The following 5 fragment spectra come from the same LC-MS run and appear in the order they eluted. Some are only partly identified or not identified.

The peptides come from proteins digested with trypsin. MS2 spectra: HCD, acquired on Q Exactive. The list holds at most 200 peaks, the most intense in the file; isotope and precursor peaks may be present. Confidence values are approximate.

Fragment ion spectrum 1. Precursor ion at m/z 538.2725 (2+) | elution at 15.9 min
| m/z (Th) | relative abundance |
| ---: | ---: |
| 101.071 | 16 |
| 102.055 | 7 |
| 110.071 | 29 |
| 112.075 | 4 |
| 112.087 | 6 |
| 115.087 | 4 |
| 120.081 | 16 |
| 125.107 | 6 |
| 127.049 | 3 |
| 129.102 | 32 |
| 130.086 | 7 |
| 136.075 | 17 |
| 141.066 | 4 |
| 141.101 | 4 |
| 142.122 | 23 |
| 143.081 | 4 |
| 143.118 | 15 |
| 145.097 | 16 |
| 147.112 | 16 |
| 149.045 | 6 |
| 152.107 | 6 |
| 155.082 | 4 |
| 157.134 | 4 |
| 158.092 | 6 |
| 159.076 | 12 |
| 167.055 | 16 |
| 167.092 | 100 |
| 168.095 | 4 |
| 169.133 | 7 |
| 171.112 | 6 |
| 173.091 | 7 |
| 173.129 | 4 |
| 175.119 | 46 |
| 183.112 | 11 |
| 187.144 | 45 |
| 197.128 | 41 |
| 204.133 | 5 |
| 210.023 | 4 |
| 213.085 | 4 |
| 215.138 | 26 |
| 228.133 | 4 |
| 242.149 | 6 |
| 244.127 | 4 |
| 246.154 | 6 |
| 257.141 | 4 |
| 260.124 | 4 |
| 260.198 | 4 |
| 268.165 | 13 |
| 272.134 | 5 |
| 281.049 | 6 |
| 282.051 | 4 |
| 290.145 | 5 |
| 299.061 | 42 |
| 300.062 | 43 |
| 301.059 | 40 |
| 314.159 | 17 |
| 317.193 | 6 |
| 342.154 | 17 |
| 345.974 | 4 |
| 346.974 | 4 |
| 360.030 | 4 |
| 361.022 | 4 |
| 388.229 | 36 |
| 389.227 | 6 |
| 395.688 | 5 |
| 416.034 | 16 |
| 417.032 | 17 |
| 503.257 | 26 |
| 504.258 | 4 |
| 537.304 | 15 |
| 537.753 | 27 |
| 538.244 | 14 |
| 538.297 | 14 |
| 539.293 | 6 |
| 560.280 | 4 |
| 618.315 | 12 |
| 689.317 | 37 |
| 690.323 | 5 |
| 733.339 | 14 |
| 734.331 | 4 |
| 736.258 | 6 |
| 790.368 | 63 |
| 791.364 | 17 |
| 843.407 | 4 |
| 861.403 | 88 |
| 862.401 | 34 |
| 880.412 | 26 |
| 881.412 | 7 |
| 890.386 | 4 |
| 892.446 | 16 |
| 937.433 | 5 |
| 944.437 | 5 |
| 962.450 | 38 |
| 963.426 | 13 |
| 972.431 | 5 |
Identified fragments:
m/z 175.119: y1
m/z 246.154: y2
m/z 317.193: y3
m/z 388.229: y4
m/z 503.257: y5
m/z 689.317: y6
m/z 790.368: y7
m/z 395.688: y7(2+)
m/z 861.403: y8
m/z 962.450: y9
m/z 215.138: b2
m/z 158.092: y1-17
m/z 944.437: y9-18
m/z 197.128: b2-18
m/z 268.165: b3-18
m/z 187.144: a2
m/z 112.087: immonium R-17
m/z 504.258: y5+i
m/z 690.323: y6+i
m/z 862.401: y8+i
Likeliest peptide: LTATE[+57.0215]DAAAR [0.70] / something unlisted [0.30]

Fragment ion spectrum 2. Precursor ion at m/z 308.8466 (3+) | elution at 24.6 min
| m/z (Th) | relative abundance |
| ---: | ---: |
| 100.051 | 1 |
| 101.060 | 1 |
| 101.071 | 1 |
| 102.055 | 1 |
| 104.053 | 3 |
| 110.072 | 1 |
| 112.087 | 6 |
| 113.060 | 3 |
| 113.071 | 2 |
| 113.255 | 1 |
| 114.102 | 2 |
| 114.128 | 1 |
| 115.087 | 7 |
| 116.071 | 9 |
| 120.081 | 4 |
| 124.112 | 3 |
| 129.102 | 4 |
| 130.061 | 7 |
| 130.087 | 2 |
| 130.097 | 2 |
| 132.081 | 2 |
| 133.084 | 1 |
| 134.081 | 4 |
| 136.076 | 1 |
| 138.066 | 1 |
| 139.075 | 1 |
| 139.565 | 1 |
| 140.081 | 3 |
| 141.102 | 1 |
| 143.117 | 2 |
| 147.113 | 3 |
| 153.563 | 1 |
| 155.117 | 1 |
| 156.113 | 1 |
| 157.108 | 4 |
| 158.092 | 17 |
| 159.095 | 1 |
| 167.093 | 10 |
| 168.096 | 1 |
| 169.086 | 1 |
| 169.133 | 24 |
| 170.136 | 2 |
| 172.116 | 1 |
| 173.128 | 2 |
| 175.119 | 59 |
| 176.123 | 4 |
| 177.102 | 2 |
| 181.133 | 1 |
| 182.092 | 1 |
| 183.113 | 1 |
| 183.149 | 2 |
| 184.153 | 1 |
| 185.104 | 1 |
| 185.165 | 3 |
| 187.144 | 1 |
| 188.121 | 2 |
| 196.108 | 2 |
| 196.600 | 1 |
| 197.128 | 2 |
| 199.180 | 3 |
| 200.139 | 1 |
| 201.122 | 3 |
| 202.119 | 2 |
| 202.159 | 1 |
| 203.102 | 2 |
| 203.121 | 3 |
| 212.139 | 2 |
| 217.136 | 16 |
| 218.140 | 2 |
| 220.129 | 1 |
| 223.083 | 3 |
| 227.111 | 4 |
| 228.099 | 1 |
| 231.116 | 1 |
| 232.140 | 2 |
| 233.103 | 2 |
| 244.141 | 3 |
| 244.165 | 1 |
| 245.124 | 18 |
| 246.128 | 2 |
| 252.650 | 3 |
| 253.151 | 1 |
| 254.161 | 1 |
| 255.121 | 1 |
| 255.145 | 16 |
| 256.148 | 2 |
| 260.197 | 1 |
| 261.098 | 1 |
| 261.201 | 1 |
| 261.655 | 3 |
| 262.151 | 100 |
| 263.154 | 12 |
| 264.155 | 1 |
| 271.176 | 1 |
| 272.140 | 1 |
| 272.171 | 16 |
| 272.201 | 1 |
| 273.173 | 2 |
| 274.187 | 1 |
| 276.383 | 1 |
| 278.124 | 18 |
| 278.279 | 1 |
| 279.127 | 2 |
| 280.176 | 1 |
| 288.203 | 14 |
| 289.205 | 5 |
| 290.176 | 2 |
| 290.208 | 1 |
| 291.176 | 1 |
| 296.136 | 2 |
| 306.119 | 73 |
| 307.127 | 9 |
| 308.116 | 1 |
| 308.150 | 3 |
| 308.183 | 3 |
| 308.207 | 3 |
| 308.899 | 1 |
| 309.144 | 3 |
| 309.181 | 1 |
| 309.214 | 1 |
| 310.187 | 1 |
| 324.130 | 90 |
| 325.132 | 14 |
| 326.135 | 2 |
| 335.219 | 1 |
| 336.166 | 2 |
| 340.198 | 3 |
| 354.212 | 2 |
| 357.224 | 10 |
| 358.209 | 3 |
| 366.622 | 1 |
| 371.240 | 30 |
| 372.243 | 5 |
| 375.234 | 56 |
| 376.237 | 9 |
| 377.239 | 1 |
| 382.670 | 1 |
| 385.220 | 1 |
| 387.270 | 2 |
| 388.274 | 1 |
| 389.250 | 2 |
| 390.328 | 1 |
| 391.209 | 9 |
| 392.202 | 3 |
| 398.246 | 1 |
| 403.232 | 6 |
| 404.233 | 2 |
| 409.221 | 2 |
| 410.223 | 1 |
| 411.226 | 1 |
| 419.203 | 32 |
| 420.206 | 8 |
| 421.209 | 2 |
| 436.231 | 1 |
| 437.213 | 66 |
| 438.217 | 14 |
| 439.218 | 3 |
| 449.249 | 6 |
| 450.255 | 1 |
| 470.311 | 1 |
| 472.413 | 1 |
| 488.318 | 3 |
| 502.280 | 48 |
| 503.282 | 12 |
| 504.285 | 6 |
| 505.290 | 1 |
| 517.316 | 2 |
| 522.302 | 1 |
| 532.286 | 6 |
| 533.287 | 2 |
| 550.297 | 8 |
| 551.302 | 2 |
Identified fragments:
m/z 175.119: y1
m/z 262.151: y2
m/z 375.234: y3
m/z 188.121: y3(2+)
m/z 488.318: y4
m/z 398.246: y6(2+)
m/z 324.130: b2
m/z 437.213: b3
m/z 550.297: b4
m/z 157.108: y1-18
m/z 158.092: y1-17
m/z 244.141: y2-18
m/z 245.124: y2-17
m/z 357.224: y3-18
m/z 358.209: y3-17
m/z 470.311: y4-18
m/z 306.119: b2-18
m/z 153.563: b2-18(2+)
m/z 419.203: b3-18
m/z 532.286: b4-18
m/z 102.055: a1
m/z 296.136: a2
m/z 409.221: a3
m/z 522.302: a4
m/z 173.128: internal LS-28
m/z 183.113: internal LS-18
m/z 201.122: internal LS
m/z 110.072: immonium H
m/z 112.087: immonium R-17
m/z 159.095: y1-17+i
m/z 176.123: y1+i
m/z 246.128: y2-17+i
m/z 263.154: y2+i
m/z 264.155: y2+2i
m/z 325.132: b2+i
m/z 326.135: b2+2i
m/z 376.237: y3+i
m/z 377.239: y3+2i
m/z 410.223: a3+i
m/z 420.206: b3-18+i
m/z 421.209: b3-18+2i
m/z 438.217: b3+i
m/z 439.218: b3+2i
m/z 533.287: b4-18+i
m/z 551.302: b4+i
Likeliest peptide: EH[+57.0215]ILLSR [0.50] / [+57.0215]-EHILLSR [0.20] / something unlisted [0.30]

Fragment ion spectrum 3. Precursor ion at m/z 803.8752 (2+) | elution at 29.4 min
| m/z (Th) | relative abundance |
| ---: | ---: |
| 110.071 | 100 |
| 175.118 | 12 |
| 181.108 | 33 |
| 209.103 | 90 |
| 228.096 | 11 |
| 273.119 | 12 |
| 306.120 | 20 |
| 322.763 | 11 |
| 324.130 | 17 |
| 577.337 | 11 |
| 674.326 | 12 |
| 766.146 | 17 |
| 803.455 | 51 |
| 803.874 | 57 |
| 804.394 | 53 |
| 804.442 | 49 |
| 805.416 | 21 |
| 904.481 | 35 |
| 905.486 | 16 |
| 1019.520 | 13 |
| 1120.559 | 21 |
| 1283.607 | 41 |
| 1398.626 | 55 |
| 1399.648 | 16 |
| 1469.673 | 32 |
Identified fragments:
m/z 175.118: y1
m/z 904.481: y8
m/z 1019.520: y9
m/z 1120.559: y10
m/z 1283.607: y11
m/z 1398.626: y12
m/z 1469.673: y13
m/z 209.103: b2
m/z 324.130: b3
m/z 306.120: b3-18
m/z 181.108: a2
m/z 803.874: parent(2+)
m/z 110.071: immonium H
m/z 905.486: y8+i
Likeliest peptide: HADYTN[+0.9840]VSLTQNSR [0.98]
Modified residues: deamidation on N6
Chemical formula: C66H103N21O26
Calculated monoisotopic mass: 1605.7383 Da
Residues whose order the peaks leave open: V7-S13

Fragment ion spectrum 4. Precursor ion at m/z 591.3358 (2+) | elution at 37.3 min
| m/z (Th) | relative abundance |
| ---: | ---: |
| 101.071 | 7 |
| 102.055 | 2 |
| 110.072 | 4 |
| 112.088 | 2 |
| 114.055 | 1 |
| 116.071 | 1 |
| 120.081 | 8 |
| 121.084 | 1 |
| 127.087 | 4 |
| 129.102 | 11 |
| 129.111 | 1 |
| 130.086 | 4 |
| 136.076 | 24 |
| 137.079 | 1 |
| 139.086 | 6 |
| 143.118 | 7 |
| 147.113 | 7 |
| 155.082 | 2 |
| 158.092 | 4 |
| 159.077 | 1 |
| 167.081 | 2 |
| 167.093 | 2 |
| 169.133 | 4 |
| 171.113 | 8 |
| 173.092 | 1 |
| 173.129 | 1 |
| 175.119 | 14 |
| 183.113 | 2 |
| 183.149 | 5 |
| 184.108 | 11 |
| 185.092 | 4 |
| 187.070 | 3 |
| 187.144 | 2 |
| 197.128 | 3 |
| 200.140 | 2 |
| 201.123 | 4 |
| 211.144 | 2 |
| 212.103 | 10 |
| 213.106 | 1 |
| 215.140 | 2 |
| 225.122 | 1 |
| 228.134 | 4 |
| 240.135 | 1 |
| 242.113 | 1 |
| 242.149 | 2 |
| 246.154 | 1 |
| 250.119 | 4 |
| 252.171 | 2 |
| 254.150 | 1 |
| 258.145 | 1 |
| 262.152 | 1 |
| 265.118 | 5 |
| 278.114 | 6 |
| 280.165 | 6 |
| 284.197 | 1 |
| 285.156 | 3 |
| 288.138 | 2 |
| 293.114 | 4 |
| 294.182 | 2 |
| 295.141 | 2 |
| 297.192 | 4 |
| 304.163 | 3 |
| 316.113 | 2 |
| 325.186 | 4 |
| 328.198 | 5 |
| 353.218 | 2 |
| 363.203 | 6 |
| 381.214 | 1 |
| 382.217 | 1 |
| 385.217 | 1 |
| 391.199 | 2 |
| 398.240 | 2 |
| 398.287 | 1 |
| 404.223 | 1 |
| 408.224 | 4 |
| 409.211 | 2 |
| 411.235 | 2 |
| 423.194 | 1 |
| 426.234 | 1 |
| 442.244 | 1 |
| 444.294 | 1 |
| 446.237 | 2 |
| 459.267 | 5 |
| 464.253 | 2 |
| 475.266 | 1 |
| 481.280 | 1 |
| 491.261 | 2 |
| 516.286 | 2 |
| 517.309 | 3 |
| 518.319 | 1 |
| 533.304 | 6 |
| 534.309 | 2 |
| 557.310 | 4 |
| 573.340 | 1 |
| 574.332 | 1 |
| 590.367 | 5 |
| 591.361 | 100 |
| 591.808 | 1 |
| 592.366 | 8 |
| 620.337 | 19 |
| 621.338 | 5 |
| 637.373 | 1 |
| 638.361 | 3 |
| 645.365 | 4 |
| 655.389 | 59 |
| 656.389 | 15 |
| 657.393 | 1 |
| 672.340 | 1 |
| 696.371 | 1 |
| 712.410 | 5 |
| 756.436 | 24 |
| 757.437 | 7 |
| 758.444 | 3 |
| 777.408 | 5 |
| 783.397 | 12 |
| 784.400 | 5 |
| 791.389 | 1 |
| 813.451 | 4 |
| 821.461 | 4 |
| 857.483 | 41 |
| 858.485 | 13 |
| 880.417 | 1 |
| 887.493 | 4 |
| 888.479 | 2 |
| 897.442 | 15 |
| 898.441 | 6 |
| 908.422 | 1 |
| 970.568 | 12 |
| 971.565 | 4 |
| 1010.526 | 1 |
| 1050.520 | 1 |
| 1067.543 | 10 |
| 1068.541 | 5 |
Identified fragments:
m/z 175.119: y1
m/z 459.267: y5
m/z 655.389: y7
m/z 328.198: y7(2+)
m/z 756.436: y8
m/z 857.483: y9
m/z 970.568: y10
m/z 212.103: b2
m/z 325.186: b3
m/z 426.234: b4
m/z 158.092: y1-17
m/z 385.217: y4-17
m/z 442.244: y5-17
m/z 638.361: y7-17
m/z 408.224: b4-18
m/z 184.108: a2
m/z 297.192: a3
m/z 398.240: a4
m/z 228.134: internal GGI
m/z 254.150: internal PVG
m/z 285.156: internal GGGI
m/z 481.280: internal PVGGGI
m/z 112.088: immonium R-17
m/z 213.106: b2+i
m/z 656.389: y7+i
m/z 657.393: y7+2i
m/z 757.437: y8+i
m/z 758.444: y8+2i
m/z 858.485: y9+i
m/z 971.565: y10+i
Likeliest peptide: [+57.0215]-GPLTTPVGGGIR [0.70] / something unlisted [0.30]

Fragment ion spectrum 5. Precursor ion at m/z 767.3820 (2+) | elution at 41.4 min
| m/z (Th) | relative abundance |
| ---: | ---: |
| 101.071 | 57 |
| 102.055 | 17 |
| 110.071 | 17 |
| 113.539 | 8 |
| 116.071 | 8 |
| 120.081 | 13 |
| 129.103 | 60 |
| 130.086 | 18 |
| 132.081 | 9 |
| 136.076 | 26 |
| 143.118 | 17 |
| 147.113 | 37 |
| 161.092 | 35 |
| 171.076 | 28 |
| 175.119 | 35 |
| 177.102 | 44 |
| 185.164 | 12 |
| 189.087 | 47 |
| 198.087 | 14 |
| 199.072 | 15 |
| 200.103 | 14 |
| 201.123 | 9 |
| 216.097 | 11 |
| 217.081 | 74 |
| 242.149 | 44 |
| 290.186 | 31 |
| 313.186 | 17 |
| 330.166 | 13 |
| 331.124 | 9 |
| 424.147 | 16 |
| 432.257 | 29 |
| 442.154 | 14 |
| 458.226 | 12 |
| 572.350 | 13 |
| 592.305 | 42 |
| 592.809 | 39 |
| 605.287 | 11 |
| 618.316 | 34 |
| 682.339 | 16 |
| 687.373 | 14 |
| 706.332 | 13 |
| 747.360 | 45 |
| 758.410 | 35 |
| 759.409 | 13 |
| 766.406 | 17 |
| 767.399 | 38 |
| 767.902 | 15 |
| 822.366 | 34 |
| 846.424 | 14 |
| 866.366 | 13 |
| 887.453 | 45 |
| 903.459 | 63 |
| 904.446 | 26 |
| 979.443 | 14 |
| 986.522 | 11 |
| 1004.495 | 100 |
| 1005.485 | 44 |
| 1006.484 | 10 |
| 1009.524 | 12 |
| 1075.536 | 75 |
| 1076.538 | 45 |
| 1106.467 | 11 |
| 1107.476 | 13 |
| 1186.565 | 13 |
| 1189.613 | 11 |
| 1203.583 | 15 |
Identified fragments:
m/z 175.119: y1
m/z 432.257: y4
m/z 618.316: y6
m/z 747.360: y7
m/z 846.424: y8
m/z 903.459: y9
m/z 1004.495: y10
m/z 1075.536: y11
m/z 1203.583: y12
m/z 217.081: b2
m/z 330.166: b3
m/z 458.226: b4
m/z 1186.565: y12-17
m/z 199.072: b2-18
m/z 189.087: a2
m/z 313.186: internal LQA
m/z 101.071: immonium Q
m/z 102.055: immonium E
m/z 1076.538: y11+i
Likeliest peptide: SELQATGVEADISGR as its M+1 isotope [0.99]
Modified residues: none
Chemical formula: C62H105N19O26
Calculated monoisotopic mass: 1531.7478 Da
Residues whose order the peaks leave open: S1-E2, A10-D11, I12-G14